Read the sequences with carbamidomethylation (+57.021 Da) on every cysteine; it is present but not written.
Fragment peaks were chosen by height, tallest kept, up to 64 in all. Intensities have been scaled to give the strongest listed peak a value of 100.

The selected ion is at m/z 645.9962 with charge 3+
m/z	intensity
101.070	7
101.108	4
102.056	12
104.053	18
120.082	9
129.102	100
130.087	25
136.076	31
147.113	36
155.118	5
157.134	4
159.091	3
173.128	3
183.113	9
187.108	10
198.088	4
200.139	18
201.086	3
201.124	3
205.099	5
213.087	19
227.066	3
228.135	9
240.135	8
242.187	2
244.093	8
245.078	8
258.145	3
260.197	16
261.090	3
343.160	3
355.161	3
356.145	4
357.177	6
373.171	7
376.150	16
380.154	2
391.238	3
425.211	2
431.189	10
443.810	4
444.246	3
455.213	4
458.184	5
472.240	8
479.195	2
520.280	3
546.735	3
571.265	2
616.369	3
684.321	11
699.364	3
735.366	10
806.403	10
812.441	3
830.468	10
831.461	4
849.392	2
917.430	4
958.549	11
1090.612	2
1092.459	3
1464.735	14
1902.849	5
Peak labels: 147.113 -> y1; 260.197 -> y2; 616.369 -> y5; 830.468 -> y7; 958.549 -> y8; 1464.735 -> y12; 258.145 -> b2; 373.171 -> b3; 472.240 -> b4; 684.321 -> b6; 129.102 -> y1-H2O; 130.087 -> y1-NH3; 242.187 -> y2-H2O; 240.135 -> b2-H2O; 355.161 -> b3-H2O; 356.145 -> b3-NH3; 455.213 -> b4-NH3; 101.108 -> a1; 444.246 -> a4; 343.160 -> int VNE; 357.177 -> int NEL; 376.150 -> int PDY; 102.056 -> imm. E; 104.053 -> imm. M; 136.076 -> imm. Y
Rank 1: KEDVPDYMKDVNELLK
ID confidence: 99%
Mods: none; Formula: C85H138N20O29S; Explained intensity: 62%; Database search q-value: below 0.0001; Neutral mass: 1934.967 Da

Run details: Sample conditions: material: cell pellet. The proteins underwent trypsin digestion. The mass spectrometer used for acquisition was Q Exactive.